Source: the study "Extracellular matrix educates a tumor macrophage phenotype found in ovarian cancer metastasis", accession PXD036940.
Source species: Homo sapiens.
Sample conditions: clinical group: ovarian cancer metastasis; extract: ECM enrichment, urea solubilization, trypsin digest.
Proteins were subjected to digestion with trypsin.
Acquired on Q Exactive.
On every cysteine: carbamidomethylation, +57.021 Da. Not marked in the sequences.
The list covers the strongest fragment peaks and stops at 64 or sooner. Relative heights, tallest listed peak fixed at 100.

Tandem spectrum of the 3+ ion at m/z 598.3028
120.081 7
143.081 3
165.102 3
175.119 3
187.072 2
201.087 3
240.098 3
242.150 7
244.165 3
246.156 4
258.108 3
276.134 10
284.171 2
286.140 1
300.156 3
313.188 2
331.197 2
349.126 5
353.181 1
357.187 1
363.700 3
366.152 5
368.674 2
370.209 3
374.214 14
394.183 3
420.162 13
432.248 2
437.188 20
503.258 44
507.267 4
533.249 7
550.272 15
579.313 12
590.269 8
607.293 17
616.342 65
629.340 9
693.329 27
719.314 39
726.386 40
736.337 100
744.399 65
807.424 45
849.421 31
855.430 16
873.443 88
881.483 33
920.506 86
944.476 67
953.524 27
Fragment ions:
b7: 736.337
y7: 873.443
y8: 944.476
y5: 616.342
y6: 744.399
y4: 503.258
y6-H2O: 726.386
b7-NH3: 719.314
b8: 849.421
b4: 437.188
b6: 607.293
y7-H2O: 855.430
b5: 550.272
y3: 374.214
b4-NH3: 420.162
b6-NH3: 590.269
b5-NH3: 533.249
int. QL: 242.150
b3: 366.152
b3-NH3: 349.126
y2: 246.156
int. GQAL: 370.209
y1: 175.119
int. EQ-H2O: 240.098
int. LGE: 300.156
y6-H2O++: 363.700
int. AE: 201.087
int. EQ: 258.108
int. GE: 187.072
b7++: 368.674
int. QAL: 313.188
y3-NH3: 357.187
Suggested sequence: [Carbamyl]-HGQALGELAEQLEQAR
Chance of being right: 85%
Mods: carbamylation on the N-terminus
Precursor mass error: +0.1 ppm
Matched intensity: 71%
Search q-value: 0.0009
From protein: Myosin-14 (MYH14, Q7Z406)
Position in protein: 1218-1233
Precursor neutral mass: 1791.887 Da
Residues the ladder does not order: H1-Q3